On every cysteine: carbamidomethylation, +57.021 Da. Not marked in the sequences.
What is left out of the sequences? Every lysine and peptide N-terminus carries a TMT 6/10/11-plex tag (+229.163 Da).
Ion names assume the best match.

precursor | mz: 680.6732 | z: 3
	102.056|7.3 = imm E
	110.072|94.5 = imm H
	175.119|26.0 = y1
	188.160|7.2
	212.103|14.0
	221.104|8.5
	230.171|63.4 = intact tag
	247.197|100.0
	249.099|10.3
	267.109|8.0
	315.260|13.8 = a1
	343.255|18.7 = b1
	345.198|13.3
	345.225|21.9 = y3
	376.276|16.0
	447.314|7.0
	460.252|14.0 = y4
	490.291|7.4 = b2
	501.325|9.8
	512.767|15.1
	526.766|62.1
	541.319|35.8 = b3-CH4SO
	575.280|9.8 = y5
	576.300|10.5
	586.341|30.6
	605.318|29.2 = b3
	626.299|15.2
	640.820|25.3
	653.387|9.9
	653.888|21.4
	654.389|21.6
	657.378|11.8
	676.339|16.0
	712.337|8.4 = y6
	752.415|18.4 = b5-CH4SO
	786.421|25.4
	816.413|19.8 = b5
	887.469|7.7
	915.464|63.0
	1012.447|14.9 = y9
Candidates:
1. IM(+15.99)DPNIVGNEHDDVAR: moderate

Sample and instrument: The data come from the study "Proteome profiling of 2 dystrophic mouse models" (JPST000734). This one is from Mus musculus. The enzyme used for digestion was trypsin. Spectra were recorded on Q Exactive using HCD fragmentation.